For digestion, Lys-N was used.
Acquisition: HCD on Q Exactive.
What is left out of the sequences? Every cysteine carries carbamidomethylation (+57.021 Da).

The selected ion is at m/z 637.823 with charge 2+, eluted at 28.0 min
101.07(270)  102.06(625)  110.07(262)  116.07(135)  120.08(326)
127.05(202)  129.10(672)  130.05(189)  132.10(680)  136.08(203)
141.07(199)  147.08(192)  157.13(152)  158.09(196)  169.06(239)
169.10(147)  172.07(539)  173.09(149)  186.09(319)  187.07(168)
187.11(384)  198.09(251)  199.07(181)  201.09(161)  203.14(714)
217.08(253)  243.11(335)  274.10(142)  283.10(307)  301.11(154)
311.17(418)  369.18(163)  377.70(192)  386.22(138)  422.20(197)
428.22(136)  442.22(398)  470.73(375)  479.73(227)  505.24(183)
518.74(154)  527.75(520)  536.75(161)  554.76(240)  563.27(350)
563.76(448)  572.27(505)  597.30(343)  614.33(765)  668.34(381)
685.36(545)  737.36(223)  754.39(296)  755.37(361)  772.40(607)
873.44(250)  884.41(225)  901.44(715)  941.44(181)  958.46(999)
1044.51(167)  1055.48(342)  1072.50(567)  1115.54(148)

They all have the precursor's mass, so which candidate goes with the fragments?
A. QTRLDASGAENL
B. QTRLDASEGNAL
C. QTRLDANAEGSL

Choose B, QTRLDASEGNAL.

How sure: 99%
Interpreted peaks: 101.07 a_1; 102.06 immonium E; 132.10 y_1; 158.09 internal-NA-CO; 172.07 internal-GN; 186.09 internal-NA; 187.07 internal-DA; 199.07 internal-SE-H2O; 203.14 y_2; 217.08 internal-SE; 243.11 internal-GNA; 274.10 internal-DAS; 283.10 internal-EGN-H2O; 301.11 internal-EGN; 369.18 b_3-NH3; 377.70 b_7-H2O^2; 386.22 b_3; 442.22 b_8-H2O^2; 470.73 b_9-H2O^2; 479.73 b_9^2; 527.75 b_10-H2O^2; 536.75 b_10^2; 563.27 b_11-H2O^2; 563.76 b_11-NH3^2; 572.27 b_11^2; 597.30 b_5-NH3; 614.33 b_5; 668.34 b_6-NH3; 685.36 b_6; 754.39 b_7-H2O; 755.37 b_7-NH3; 772.40 b_7; 873.44 a_8; 884.41 b_8-NH3; 901.44 b_8; 941.44 b_9-NH3; 958.46 b_9; 1044.51 a_10; 1055.48 b_10-NH3; 1072.50 b_10